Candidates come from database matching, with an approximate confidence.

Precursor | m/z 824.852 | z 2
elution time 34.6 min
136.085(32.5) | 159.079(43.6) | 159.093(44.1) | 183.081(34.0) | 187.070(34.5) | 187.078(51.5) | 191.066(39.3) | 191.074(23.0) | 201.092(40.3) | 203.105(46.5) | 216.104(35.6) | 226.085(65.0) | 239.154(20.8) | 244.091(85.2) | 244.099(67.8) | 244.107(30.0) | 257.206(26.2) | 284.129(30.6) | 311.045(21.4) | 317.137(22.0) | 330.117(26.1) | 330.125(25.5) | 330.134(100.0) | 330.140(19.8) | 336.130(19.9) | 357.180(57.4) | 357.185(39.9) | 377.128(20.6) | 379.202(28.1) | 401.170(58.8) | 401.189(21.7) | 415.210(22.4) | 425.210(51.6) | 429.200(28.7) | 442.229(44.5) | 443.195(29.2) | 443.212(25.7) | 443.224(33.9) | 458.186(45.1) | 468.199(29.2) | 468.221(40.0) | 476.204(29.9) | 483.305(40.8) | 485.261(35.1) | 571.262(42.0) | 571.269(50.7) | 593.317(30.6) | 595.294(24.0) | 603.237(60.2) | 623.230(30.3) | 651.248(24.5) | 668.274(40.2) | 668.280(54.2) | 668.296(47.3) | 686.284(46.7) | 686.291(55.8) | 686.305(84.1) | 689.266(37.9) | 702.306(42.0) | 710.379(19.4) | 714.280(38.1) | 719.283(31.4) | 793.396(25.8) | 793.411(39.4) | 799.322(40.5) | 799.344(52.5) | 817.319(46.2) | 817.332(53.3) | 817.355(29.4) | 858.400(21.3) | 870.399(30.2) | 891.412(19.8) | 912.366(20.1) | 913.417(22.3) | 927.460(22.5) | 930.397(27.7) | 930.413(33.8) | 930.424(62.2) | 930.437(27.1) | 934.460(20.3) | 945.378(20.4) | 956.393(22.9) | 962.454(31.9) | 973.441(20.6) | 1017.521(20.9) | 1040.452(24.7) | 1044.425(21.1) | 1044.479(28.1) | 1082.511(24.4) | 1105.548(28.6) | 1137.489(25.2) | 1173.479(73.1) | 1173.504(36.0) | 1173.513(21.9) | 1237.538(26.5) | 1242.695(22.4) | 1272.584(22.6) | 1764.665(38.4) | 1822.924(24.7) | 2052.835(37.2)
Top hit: EAELQDMINEVDADG
Probability correct: 0.99
Next best: none
Chemical formula: C66H105N17O30S; Monoisotopic mass: 1647.6934 Da; From protein: Calmodulin-1 (CALM1, P0DP23); Taxon: Homo sapiens; Observed mass: 1647.689 Da
Peak annotations:
b3: 330.134
y3-H2O: 244.091
b6: 686.305
b8: 930.424
VDAD internal: 401.170
LQD internal: 357.180
b7: 817.332
b4-H2O: 425.210
b5: 571.269
b6-H2O: 668.296
y5-H2O: 458.186
AELQ internal: 442.229
b7-H2O: 799.322
y2: 191.066
y7: 719.283
y5: 476.204
b9: 1044.479
b4: 443.212
b11: 1272.584
b10: 1173.513
y4: 377.128

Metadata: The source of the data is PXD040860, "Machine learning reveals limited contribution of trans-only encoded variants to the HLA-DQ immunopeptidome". Derived from Homo sapiens. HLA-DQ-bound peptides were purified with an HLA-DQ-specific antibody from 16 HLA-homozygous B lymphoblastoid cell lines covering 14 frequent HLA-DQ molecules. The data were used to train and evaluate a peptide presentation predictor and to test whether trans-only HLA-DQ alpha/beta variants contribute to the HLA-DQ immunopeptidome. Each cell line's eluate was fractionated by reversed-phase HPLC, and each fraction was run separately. Sample conditions: run type: fraction series; strain: IHW09084; material: HLA-homozygous B lymphoblastoid cells; medium: RPMI with 15% fetal bovine serum and sodium pyruvate; extract: HLA-DQ-bound peptides (SPVL3 antibody affinity eluate); fraction: RP-HPLC fraction 24. The peptides were analyzed without enzymatic digestion. The instrument in this experiment was TripleTOF 5600.